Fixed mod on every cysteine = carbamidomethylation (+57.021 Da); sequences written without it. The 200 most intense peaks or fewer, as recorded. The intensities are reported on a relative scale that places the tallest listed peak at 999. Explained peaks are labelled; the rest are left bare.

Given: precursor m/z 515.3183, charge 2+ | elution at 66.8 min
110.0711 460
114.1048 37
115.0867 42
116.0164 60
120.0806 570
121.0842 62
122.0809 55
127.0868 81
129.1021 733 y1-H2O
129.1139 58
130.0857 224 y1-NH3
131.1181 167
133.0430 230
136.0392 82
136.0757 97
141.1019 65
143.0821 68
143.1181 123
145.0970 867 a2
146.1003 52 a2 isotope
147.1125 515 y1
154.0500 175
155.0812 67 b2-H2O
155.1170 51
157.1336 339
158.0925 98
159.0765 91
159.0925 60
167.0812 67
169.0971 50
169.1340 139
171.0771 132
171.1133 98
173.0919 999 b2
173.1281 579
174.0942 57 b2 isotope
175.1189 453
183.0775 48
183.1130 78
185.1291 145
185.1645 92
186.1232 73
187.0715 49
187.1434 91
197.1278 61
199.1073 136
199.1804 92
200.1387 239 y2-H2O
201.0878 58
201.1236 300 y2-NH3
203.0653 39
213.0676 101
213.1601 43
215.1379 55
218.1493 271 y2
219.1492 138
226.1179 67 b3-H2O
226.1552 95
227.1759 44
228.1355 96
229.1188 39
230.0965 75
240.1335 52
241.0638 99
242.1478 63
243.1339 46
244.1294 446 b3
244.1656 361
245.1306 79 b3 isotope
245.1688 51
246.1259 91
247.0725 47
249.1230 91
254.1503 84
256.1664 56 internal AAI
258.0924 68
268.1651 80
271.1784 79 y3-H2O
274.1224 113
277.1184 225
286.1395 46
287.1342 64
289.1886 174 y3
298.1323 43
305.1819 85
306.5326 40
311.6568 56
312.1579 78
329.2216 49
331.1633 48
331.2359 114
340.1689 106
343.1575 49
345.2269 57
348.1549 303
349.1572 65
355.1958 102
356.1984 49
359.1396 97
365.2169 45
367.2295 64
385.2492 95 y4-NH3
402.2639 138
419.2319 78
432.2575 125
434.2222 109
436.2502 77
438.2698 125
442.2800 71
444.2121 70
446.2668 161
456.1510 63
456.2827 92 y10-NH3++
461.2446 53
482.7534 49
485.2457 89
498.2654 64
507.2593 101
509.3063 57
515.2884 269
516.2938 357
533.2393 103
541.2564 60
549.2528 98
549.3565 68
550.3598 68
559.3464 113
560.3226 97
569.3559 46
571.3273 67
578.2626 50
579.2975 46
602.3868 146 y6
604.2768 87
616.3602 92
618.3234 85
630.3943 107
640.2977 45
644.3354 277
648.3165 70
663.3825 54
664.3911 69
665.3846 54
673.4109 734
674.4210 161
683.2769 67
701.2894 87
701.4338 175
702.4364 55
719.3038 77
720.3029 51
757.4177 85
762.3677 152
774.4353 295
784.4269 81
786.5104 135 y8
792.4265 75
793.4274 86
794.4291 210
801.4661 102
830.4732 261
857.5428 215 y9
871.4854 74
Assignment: TAAIATVLAAK
Confidence in the match: 0.99
Monoisotopic mass: 1028.6230 Da | Bond coverage: 6 of 10 | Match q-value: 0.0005 | Source protein: Elongation factor Tu (tuf1, Q1LI13) | Protein positions: 29-39 | Taxon: Cupriavidus metallidurans | Peptide ends: one end was not made by the enzyme

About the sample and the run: The sample originates from Cupriavidus metallidurans CH34. Sample details: medium: Tris-buffered mineral salt medium with sodium gluconate. The digest was prepared with trypsin. Precursors were fragmented using HCD; instrument: Orbitrap Exploris 480.